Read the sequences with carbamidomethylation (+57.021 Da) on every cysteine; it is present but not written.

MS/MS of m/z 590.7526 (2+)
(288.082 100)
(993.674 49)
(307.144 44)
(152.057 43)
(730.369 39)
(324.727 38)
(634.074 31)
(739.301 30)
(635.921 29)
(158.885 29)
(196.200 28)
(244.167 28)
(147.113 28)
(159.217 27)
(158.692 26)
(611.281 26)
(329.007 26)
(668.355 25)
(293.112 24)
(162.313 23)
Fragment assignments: 147.113: y1 +K, 307.144: y2 +C, 730.369: y5 +LFY, 288.082: b3 +DGD
Assignment: DGDYLFYCK
Confidence: high
Modified residues: only the fixed ones; Molecular formula: C54H73N11O17S; Calculated monoisotopic mass: 1179.4907 Da; Explained intensity: 30%; Cleavages seen: 4 of 8; Stretches of unproven order: D1-D3, L5-Y7

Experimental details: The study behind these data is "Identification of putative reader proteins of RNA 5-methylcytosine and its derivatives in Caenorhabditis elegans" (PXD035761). The sample analysed here came from Caenorhabditis elegans. Sample conditions: material: whole worm lysate, RNA bait pulldown; time: gravid adult; medium: NGM plates with E. coli HB101. Digestion of the proteins employed trypsin. Spectra from Q Exactive. Processing: isotope clusters collapsed and converted to charge 1; other peaks left as measured.